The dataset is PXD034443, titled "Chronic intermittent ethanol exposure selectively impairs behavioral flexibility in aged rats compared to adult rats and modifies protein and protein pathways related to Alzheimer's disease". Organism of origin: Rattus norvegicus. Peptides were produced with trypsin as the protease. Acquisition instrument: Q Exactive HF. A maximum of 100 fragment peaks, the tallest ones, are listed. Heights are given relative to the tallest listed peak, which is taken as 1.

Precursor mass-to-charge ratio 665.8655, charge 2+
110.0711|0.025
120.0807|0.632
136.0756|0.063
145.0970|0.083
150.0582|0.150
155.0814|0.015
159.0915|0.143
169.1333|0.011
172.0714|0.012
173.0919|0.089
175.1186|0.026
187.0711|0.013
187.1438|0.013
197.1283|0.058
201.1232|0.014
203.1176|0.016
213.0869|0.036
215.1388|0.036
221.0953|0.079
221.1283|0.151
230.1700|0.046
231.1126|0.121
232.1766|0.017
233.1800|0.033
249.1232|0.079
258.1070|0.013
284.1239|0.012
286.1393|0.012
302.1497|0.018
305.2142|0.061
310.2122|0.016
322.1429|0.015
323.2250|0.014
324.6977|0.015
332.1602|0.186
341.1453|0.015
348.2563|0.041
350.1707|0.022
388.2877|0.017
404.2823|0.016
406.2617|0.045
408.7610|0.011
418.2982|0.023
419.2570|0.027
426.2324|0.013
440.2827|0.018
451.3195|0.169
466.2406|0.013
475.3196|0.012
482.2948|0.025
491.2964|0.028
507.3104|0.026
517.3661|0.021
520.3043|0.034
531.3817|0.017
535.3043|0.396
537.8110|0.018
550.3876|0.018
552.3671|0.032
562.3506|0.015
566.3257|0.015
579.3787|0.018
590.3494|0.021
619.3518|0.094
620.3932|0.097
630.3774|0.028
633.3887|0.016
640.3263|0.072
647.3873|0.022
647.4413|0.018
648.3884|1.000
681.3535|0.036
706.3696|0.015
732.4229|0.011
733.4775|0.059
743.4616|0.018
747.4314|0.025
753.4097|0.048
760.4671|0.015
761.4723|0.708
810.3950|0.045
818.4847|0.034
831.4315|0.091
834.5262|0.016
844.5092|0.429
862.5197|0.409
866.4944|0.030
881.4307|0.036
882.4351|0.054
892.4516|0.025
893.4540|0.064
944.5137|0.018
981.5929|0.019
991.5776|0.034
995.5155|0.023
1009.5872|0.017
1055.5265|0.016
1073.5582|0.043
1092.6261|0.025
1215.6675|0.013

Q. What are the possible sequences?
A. [+304.2071]-TEIITFTAM (prob. 99%)

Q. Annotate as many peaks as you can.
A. 648.3884 is b3; 761.4723 is b4; 120.0807 is immonium F; 844.5092 is b5-H2O; 862.5197 is b5; 535.3043 is b2; 332.1602 is TFT-H2O internal; 221.1283 is TF-CO internal; 150.0582 is y1; 231.1126 is TF-H2O internal; 620.3932 is a3; 173.0919 is TA internal; 145.0970 is TA-CO internal; 221.0953 is y2; 249.1232 is TF internal; 305.2142 is intact tag; 733.4775 is a4; 197.1283 is IT-H2O internal; 406.2617 is b1; 215.1388 is IT internal; 991.5776 is b6-H2O; 630.3774 is b3-H2O; 507.3104 is a2; 1092.6261 is b7-H2O; 350.1707 is TFT internal; 981.5929 is a6; 743.4616 is b4-H2O; 1009.5872 is b6; 834.5262 is a5; 322.1429 is y3; 155.0814 is TA-H2O internal; 187.1438 is IT-CO internal

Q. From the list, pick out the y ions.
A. y1, y2 and y3.